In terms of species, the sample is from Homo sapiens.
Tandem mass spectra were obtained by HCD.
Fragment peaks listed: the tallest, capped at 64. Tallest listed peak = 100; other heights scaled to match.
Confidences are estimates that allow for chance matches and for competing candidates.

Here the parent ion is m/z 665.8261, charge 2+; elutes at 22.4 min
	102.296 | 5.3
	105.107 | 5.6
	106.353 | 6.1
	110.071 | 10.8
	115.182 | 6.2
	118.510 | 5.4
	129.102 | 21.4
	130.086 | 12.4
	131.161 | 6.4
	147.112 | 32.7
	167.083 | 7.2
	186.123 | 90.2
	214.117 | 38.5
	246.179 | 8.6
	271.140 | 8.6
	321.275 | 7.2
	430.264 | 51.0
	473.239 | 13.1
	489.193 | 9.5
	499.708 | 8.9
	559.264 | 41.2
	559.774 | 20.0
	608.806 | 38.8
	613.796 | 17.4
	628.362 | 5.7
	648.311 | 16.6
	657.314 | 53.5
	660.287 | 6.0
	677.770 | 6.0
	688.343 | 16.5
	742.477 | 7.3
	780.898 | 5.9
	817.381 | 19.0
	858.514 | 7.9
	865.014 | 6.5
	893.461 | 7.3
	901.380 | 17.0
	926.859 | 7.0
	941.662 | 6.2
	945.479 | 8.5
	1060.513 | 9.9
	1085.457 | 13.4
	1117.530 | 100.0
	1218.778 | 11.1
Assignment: NVGDKEEEPSVK (confidence 99%)
PTMs: none; Formula: C55H91N15O23; Calculated monoisotopic mass: 1329.6412 Da; Backbone bonds with an ion: 9 of 11; Organism: Homo sapiens
Ions assigned: 129.102 y1-18; 130.086 y1-17; 147.112 y1; 186.123 a2; 214.117 b2; 246.179 y2; 271.140 b3; 430.264 y4; 473.239 y8(2+); 559.264 y10(2+); 608.806 y11(2+); 657.314 parent-17(2+); 688.343 y6; 817.381 y7; 901.380 b8; 945.479 y8; 1060.513 y9; 1085.457 b10; 1117.530 y10